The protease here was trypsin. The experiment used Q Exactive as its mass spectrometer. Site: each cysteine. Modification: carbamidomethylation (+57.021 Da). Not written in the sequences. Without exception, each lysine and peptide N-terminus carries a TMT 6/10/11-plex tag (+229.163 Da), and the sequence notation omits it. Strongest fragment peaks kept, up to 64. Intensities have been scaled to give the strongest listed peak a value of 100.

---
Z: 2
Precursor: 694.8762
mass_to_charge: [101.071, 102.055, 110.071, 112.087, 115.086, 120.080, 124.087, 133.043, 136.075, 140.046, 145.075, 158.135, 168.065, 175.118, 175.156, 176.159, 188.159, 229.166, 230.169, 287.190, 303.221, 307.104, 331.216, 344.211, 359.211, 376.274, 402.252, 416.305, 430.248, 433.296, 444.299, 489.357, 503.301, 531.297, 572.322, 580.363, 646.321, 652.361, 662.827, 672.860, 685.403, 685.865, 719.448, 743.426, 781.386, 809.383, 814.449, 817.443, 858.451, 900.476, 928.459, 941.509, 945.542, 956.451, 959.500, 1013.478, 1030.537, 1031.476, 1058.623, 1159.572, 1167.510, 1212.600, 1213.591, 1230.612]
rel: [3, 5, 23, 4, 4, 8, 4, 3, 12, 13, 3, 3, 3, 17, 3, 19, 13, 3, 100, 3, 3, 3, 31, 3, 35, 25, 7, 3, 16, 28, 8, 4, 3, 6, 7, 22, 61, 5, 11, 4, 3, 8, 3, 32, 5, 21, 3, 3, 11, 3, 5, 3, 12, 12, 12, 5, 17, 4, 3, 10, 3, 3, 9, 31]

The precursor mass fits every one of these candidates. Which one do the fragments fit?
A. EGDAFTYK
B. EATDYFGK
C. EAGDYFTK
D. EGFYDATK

Best fit: B
Matched ions (b and y): 4 for A, 14 for B, 6 for C and 4 for D.

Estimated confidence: 99%
Ion assignments: {"immonium E": 102.055, "immonium F": 120.080, "immonium Y": 136.075, "intact tag": 230.169, "a1+": 331.216, "b1+": 359.211, "y1+": 376.274, "a2+": 402.252, "b2+": 430.248, "y2+": 433.296, "a3+": 503.301, "b3+": 531.297, "y3+": 580.363, "b4+": 646.321, "p-H2O++": 685.865, "y4+": 743.426, "a5+": 781.386, "b5+": 809.383, "y5+": 858.451, "a6+": 928.459, "b6+": 956.451, "y6+": 959.500, "b7+": 1013.478, "y7+": 1030.537}